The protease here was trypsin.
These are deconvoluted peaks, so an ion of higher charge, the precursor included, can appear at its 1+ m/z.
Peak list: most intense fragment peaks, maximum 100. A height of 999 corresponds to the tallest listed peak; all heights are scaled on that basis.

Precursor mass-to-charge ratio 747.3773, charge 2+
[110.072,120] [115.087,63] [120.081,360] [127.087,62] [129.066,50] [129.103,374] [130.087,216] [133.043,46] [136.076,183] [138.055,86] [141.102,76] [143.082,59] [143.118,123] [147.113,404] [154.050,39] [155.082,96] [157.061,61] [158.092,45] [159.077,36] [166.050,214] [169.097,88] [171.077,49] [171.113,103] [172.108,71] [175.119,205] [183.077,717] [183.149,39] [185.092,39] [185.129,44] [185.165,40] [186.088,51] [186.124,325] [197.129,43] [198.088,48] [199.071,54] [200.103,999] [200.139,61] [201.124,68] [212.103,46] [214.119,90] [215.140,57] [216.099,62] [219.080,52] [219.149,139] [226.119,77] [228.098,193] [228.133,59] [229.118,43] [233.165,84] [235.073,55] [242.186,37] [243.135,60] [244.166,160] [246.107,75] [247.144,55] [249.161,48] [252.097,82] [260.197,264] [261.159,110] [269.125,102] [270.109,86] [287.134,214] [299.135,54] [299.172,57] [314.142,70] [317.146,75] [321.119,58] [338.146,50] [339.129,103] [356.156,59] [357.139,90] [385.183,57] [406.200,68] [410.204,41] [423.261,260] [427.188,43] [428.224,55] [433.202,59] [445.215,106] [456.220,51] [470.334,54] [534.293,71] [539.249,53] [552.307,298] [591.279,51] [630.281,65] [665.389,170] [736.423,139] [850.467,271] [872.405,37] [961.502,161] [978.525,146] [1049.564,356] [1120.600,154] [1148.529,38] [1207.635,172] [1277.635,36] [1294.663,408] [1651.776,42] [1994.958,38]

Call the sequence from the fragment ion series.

The 2+ precursor ion, m/z 747.3773, has neutral mass 1492.740 Da.

From the C-terminus, the y series, with water plus one proton (19.018) as its origin:
y1 147.113: +128.095 = K
y2 260.197: +113.084 = L/I
y3 423.261: +163.064 = Y
y4 552.307: +129.046 = E
y5 665.389: +113.082 = L/I
y6 736.423: +71.034 = A
y7 850.467: +114.044 = N
y8 978.525: +128.058 = Q
y9 1049.564: +71.039 = A
y10 1120.600: +71.036 = A
y11 1207.635: +87.035 = S
y12 1294.663: +87.028 = S
Subtracting the last y ion from MH+: 199.08 = a gap (could be A + Q, in either order)

b-ion ladder, read starting at the N-terminus, from a single proton (1.007):
b2 200.103: +199.096 = a gap (could be A + Q, in either order)
b3 287.134: +87.031 = S

Combined: (199.096 Da)SSAAQNALEYLK. These steps give only the mass of each gap. I and L are not distinguished.

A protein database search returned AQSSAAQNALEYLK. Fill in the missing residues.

199.096 = AQ (calculated 199.096)
Calculated mass 1492.752 Da; observed 1492.740 Da.

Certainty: 90%
Peak identities:
147.11,y1
260.20,y2
423.26,y3
552.31,y4
665.39,y5
736.42,y6
850.47,y7
978.53,y8
1049.56,y9
1120.60,y10
1207.64,y11
1294.66,y12
200.10,b2
287.13,b3
129.10,y1-H2O
130.09,y1-NH3
242.19,y2-H2O
534.29,y4-H2O
961.50,y8-NH3
1277.64,y12-NH3
183.08,b2-NH3
269.13,b3-H2O
270.11,b3-NH3
356.16,b4-H2O
357.14,b4-NH3
172.11,a2
115.09,internal AA-CO
143.08,internal AA
158.09,internal NA-CO
159.08,internal SA
185.13,internal AL
186.09,internal NA
198.09,internal QS-H2O
215.14,internal LE-CO
216.10,internal QS
228.10,internal SSA-H2O
243.14,internal LE
246.11,internal SSA
299.17,internal NAL
317.15,internal SSAA
385.18,internal AAQN
406.20,internal LEY
136.08,immonium Y